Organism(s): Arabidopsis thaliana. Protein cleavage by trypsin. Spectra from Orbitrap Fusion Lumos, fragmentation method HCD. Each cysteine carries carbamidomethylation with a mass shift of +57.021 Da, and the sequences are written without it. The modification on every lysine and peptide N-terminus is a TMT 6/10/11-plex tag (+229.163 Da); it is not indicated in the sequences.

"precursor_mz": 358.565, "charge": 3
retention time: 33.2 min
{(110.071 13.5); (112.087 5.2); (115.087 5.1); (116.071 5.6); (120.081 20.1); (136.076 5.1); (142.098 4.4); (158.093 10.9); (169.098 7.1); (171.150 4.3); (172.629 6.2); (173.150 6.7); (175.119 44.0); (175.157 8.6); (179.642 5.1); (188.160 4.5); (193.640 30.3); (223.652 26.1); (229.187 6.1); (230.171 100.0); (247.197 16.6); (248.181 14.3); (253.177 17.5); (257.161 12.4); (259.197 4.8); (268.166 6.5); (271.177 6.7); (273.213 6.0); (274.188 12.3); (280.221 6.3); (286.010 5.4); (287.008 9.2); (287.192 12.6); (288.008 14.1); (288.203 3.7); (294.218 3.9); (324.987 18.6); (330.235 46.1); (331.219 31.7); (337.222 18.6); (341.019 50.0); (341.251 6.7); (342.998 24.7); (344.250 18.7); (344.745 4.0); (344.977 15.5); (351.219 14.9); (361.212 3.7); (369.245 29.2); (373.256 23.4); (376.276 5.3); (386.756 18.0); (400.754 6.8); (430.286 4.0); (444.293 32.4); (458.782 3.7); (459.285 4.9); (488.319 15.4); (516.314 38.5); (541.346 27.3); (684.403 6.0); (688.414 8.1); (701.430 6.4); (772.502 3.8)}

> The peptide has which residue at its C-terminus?
Arginine, i.e. R.

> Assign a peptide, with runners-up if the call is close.
RFPAVVR
Match confidence: very high
Alternative assignments: none

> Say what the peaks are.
{"immonium R-NH3": 112.087, "immonium F": 120.081, "y1-NH3": 158.093, "y1": 175.119, "b1++": 193.640, "cleaved tag": 230.171, "y2-NH3": 257.161, "internal PAV": 268.166, "y5++": 271.177, "y2": 274.188, "b4++": 351.219, "y3": 373.256, "b5++": 400.754, "y4": 444.293, "b2-NH3": 516.314, "y5": 541.346, "b4-NH3": 684.403, "y6": 688.414, "b4": 701.430}